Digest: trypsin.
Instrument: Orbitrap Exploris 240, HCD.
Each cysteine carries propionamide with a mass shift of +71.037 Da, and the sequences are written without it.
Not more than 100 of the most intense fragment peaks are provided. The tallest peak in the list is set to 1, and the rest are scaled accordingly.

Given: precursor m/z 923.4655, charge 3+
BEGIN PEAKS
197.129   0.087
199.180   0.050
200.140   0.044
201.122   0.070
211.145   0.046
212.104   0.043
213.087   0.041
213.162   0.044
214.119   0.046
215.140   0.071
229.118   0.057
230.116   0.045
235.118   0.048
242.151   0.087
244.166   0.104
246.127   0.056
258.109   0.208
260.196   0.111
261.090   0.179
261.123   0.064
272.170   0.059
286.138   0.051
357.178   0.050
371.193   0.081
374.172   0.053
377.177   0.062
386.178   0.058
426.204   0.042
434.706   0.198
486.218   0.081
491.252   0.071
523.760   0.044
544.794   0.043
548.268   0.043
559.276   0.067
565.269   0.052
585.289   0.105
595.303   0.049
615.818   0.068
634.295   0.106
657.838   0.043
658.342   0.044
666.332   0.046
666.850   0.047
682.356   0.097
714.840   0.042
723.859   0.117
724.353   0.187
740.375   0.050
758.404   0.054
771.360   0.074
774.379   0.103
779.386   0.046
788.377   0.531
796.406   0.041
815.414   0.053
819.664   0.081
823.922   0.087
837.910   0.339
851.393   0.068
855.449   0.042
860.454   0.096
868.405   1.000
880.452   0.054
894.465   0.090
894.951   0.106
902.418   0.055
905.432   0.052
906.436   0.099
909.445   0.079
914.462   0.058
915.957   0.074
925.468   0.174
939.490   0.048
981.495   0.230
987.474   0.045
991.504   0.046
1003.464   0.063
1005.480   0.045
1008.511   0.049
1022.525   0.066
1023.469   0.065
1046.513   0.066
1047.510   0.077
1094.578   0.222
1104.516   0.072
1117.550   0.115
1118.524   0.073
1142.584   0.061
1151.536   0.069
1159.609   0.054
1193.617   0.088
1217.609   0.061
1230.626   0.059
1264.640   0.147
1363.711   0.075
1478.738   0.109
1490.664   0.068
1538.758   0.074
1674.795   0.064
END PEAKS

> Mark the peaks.
634.295 → y5+
771.360 → y6+ +H
386.178 → y6++
868.405 → y7+ +P
434.706 → y7++
981.495 → y8+ +I
491.252 → y8++
1094.578 → y9+ +I
1538.758 → y13+
1022.525 → y18++
261.090 → b2+ +ME
374.172 → b3+ +I
909.445 → b8+
1046.513 → b9+ +H
523.760 → b9++
1117.550 → b10+ +A
559.276 → b10++
1230.626 → b11+ +L
615.818 → b11++
666.332 → b12++ +T
723.859 → b13++ +D
788.377 → b14++ +E
1674.795 → b15+ +V
837.910 → b15++
894.465 → b16++ +I
377.177 → y6-H2O++
851.393 → y7-NH3+
714.840 → b13-H2O++
779.386 → b14-H2O++
197.129 → int LT-H2O
201.122 → int EV-CO
211.145 → int IP
213.162 → int IV
215.140 → int LT
229.118 → int EV
235.118 → int PH
1047.510 → b9+ isotope

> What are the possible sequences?
MEIVDHALHALTDEVIIPHSGWER - 99%